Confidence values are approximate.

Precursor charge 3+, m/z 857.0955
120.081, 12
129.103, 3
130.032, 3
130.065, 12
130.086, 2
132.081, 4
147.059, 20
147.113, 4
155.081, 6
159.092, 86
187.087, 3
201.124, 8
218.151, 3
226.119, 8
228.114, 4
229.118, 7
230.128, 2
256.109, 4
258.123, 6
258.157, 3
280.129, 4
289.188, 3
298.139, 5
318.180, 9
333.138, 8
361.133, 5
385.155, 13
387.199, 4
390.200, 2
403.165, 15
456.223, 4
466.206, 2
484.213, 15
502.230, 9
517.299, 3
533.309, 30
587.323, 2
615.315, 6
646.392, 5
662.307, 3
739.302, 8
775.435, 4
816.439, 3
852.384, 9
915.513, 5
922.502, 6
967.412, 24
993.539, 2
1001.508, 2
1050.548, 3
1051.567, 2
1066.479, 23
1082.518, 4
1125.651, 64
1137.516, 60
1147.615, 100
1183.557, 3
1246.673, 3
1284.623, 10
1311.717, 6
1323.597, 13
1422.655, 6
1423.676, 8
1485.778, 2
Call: HGVESNDIDVAWVPGAFEIPFAAK
Reliability: 0.75
Could also be: HGVDTNDIDVAWVPGAFEIPFAAK (0.15)
More than one peptide fits the precursor and some of the fragments.
Ions assigned, assuming the first: 120.081 = immonium F | 129.103 = y1-H2O | 130.086 = y1-NH3 | 147.113 = y1 | 155.081 = int(PG) | 159.092 = immonium W | 201.124 = y2-NH3 | 218.151 = y2 | 226.119 = int(PGA) | 229.118 = int(VE) | 230.128 = int(AW-CO) | 258.123 = int(AW) | 289.188 = y3 | 390.200 = int(FEI) | 484.213 = b9++ | 502.230 = int(PGAFE) | 533.309 = y5 | 615.315 = int(PGAFEI) | 646.392 = y6 | 662.307 = b12++ | 739.302 = b7 | 775.435 = y7 | 852.384 = b8 | 922.502 = y8 | 967.412 = b9 | 993.539 = y9 | 1066.479 = b10 | 1137.516 = b11 | 1147.615 = y11 | 1246.673 = y12 | 1323.597 = b12 | 1422.655 = b13 | 1485.778 = y14-H2O

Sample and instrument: Sample source (organism): Bacillus subtilis subsp. subtilis str. 168. Experimental condition: strain: 168. Digestion enzyme: trypsin. Data were collected on Q Exactive.